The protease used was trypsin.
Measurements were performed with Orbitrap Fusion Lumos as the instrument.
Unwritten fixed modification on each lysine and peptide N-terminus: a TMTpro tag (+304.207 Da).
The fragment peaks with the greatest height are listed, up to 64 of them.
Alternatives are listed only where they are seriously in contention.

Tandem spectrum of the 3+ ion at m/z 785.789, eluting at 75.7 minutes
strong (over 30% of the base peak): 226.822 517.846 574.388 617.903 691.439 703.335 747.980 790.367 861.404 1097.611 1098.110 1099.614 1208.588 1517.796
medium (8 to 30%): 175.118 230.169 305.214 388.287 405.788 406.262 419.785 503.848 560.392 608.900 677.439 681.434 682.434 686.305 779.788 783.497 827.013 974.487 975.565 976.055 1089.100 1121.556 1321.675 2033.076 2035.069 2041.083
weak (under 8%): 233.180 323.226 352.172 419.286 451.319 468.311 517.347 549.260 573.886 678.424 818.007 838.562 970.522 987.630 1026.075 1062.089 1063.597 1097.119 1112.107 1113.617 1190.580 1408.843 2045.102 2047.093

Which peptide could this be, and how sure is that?
TKPVLSFLASPGGTSER
ID confidence: 99%

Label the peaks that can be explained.
175.12 (y(1)), 305.21 (tag ion), 352.17 (y(7)^2+), 406.26 (b(1)), 419.79 (b(2)^2+), 468.31 (b(3)^2+), 517.85 (b(4)^2+), 549.26 (y(5)), 574.39 (b(5)^2+), 608.90 (b(6)-H2O^2+), 617.90 (b(6)^2+), 682.43 (b(7)-H2O^2+), 686.31 (y(7)-NH3), 691.44 (b(7)^2+), 703.34 (y(7)), 747.98 (b(8)^2+), 779.79 (p-H2O^3+), 783.50 (b(9)^2+), 790.37 (y(8)), 818.01 (b(10)-H2O^2+), 827.01 (b(10)^2+), 838.56 (b(2)), 861.40 (y(9)), 974.49 (y(10)), 1121.56 (y(11)), 1190.58 (y(12)-H2O), 1208.59 (y(12)), 1321.68 (y(13)), 1517.80 (y(15))

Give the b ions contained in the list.
b1, b2, b3, b4, b5, b6, b7, b8, b9 and b10.

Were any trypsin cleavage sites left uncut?
There are none.

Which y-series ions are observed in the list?
y1, y5, y7, y8, y9, y10, y11, y12, y13 and y15.